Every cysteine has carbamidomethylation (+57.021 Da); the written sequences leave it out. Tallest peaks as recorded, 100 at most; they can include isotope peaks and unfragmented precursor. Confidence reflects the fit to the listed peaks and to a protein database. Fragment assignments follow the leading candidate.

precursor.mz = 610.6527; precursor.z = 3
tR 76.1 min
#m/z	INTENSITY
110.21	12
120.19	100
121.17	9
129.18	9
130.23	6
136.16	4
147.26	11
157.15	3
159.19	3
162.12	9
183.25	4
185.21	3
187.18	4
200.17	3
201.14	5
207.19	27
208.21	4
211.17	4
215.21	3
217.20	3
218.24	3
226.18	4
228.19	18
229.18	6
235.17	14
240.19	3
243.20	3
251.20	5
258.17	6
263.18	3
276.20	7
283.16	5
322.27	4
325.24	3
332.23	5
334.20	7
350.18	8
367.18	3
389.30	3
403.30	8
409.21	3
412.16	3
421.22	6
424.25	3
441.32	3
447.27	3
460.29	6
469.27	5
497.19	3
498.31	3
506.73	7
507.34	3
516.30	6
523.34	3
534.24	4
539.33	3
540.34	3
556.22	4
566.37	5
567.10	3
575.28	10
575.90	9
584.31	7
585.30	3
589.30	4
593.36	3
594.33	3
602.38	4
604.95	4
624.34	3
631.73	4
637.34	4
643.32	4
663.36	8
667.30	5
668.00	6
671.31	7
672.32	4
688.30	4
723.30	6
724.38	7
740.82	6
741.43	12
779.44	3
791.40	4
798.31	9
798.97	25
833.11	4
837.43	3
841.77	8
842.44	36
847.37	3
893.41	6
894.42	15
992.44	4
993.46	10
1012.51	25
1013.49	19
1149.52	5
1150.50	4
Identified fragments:
ion	m/z
y1 +K	147.26
y2 +E	276.20
y3 +L	389.30
y4 +A	460.29
y5 +E	589.30
y9	1012.51
y10^2+ +H	575.28
y14^2+	798.31
b2 +FS	235.17
b3 +D	350.18
b4 +F	497.19
y1-H2O	129.18
b6-H2O	663.36
a2	207.19
immonium H	110.21
immonium F	120.19
y9 13C	1013.49
First choice: FSDFALHPQVVEALEK
Estimated probability: 99%
Theoretical neutral mass: 1828.9359 Da
Cleavages seen: 10 of 15
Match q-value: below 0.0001

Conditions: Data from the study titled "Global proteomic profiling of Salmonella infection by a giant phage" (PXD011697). Organism of origin: Salmonella phage SPN3US. The sample: material: cells; medium: M9CA medium with glucose. The sample was digested using trypsin. Spectrometer: Orbitrap Fusion Lumos. The fragment scans are low resolution (about ±0.5 m/z).